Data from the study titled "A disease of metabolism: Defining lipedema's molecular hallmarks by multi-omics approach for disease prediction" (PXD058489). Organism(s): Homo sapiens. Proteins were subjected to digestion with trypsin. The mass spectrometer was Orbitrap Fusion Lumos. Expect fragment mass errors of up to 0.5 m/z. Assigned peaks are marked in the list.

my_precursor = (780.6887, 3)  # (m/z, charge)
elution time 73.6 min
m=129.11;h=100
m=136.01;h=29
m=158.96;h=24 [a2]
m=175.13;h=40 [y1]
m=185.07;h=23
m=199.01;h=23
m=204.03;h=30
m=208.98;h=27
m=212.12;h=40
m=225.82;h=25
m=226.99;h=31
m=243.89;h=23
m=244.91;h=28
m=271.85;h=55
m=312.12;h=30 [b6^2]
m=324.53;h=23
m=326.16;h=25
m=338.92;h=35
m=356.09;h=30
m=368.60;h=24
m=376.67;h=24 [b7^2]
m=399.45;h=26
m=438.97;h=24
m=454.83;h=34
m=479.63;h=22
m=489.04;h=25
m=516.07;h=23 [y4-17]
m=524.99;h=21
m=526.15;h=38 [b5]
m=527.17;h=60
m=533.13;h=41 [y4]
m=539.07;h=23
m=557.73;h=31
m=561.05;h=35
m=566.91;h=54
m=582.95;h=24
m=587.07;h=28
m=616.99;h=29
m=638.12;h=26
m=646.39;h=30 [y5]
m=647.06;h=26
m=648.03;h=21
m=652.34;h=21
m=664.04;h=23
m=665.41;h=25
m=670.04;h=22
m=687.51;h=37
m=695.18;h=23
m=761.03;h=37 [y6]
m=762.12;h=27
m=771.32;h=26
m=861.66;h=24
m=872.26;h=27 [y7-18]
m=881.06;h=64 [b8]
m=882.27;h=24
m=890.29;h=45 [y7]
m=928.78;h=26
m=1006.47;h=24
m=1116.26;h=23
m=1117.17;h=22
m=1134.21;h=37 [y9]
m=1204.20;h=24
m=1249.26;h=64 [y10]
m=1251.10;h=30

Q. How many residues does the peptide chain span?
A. Its length is 20 residues.

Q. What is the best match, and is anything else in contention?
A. DAKPNPEEPIDEDEDIQTER
ID confidence: almost certain